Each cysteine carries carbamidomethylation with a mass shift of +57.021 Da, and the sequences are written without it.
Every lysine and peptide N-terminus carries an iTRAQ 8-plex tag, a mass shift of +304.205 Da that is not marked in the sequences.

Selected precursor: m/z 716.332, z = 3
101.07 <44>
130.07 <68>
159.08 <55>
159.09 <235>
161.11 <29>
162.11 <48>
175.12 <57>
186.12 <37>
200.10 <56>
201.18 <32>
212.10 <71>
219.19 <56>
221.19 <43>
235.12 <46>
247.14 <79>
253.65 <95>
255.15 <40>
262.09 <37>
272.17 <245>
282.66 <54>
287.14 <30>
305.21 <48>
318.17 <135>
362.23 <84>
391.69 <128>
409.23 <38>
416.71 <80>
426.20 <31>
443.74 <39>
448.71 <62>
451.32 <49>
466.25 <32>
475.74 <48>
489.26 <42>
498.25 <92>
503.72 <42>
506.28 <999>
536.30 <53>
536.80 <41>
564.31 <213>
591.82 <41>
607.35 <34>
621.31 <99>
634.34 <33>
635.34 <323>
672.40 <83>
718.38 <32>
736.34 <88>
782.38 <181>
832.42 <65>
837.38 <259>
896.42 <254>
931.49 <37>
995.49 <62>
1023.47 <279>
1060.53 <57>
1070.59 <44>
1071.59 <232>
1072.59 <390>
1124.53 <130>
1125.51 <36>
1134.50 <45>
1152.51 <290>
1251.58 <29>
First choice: GW(ox)AM(ox)NVEWTDDPHPR
Estimated confidence: 90%
Calculated mass: 2145.9845 Da
Bond coverage: 14 of 14
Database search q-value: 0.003
Precursor neutral mass: 2145.974 Da
Ion assignments: 159.09: imm(W), 175.12: y1, 235.12: internal-PH, 253.65: y4 2+, 255.15: y2-NH3, 262.09: internal-M(ox)N, 272.17: y2, 362.23: b1, 409.23: y3, 489.26: y4-NH3, 503.72: y8-NH3 2+, 506.28: y4, 564.31: b2, 607.35: a3, 621.31: y5, 635.34: b3, 718.38: b4-CH4SO, 736.34: y6, 782.38: b4, 832.42: b5-CH4SO, 837.38: y7, 896.42: b5, 931.49: b6-CH4SO, 995.49: b6, 1023.47: y8, 1060.53: b7-CH4SO, 1124.53: b7, 1134.50: y9-H2O, 1152.51: y9, 1251.58: y10

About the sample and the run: Taxonomy: Phaeodactylum tricornutum. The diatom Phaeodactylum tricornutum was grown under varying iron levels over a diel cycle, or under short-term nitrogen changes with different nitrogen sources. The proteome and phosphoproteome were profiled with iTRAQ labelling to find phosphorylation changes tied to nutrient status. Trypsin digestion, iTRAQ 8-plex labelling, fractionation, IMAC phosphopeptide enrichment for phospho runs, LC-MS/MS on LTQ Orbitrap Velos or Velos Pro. Experimental condition: material: cells. Protein digestion was performed with trypsin. Instrument | LTQ Orbitrap Velos.